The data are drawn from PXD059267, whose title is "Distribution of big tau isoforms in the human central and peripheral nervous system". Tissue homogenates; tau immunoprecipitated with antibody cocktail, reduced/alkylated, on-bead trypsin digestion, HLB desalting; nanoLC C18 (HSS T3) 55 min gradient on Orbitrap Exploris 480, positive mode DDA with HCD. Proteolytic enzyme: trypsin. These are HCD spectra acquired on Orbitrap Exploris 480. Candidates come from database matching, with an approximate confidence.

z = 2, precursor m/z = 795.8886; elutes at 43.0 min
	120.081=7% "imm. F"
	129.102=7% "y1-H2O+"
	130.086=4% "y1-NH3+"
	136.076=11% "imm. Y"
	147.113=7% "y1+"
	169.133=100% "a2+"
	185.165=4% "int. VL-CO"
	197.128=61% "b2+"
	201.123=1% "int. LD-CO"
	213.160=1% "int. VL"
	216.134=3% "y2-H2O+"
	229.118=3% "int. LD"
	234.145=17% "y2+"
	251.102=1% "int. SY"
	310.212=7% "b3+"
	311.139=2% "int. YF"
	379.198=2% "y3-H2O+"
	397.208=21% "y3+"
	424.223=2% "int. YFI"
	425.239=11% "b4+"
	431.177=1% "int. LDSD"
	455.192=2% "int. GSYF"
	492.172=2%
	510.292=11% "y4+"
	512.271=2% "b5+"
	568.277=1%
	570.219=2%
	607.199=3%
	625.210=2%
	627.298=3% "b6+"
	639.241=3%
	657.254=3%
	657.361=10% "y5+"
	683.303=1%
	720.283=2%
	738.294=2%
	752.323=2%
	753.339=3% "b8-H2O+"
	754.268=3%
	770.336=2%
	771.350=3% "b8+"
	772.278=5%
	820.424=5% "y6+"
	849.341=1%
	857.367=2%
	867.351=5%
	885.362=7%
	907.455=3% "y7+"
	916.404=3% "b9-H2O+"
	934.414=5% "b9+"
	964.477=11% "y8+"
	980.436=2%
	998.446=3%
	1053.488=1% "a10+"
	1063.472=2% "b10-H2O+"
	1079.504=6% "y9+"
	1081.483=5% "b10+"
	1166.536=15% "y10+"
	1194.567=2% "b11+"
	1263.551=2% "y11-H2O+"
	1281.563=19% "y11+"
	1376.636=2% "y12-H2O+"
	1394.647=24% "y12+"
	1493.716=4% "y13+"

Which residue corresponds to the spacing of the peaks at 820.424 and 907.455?
The residue matching the gap of 87.031 is serine (S), residue mass 87.032.

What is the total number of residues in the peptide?
The peptide has 14 residues.

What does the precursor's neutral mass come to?
1589.763 Da. Working: subtract the proton mass 1.00728 from the m/z, then multiply by 2.

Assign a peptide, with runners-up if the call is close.
1. PVLDSDGSYFIYSK - near certain